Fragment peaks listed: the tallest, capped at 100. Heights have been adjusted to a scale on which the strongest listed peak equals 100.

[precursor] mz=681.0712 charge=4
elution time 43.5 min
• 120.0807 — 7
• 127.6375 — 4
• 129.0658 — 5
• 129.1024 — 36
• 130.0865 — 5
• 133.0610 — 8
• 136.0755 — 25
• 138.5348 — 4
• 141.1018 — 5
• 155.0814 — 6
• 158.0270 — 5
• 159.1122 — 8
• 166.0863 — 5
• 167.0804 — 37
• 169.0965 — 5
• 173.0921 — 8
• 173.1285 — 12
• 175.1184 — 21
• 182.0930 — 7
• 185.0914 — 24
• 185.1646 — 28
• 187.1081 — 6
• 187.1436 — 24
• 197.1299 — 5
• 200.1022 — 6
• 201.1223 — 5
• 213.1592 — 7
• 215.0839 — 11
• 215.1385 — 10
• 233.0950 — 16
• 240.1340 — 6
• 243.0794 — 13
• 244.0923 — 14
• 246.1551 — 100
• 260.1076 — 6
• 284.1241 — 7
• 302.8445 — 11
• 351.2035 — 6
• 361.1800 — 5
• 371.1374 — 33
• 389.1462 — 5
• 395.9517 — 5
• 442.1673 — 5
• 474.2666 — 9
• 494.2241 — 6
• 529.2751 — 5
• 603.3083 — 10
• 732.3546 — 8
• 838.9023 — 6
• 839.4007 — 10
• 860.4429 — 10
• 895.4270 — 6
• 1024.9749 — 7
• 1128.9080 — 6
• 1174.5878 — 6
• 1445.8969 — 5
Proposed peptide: EMQATLDQQSESLREDKEEIDAR
P(correct): 90%
Molecular formula: C109H181N33O46S
Calculated mass: 2720.2559 Da
Precursor error: -0.1 ppm
Intensity explained: 38%
Bond coverage: 9 of 22
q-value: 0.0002
Stretches of unproven order: E1-Q3, A4-Q9, S10-D16
Labelled peaks:
175.1184: y1
233.0950: a2
243.0794: b2-H2O
246.1551: y2
361.1800: y3
371.1374: b3-H2O
389.1462: b3
442.1673: b4-H2O
474.2666: y4
603.3083: y5
732.3546: y6
838.9023: y14++
839.4007: y14++ isotope
860.4429: y7

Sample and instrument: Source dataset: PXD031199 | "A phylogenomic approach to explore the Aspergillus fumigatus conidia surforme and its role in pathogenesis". Recorded for this sample: material: conidial surface peptides (trypsin shaving); medium: potato dextrose agar. Enzyme used for proteolysis: trypsin. Acquisition instrument: Q Exactive HF.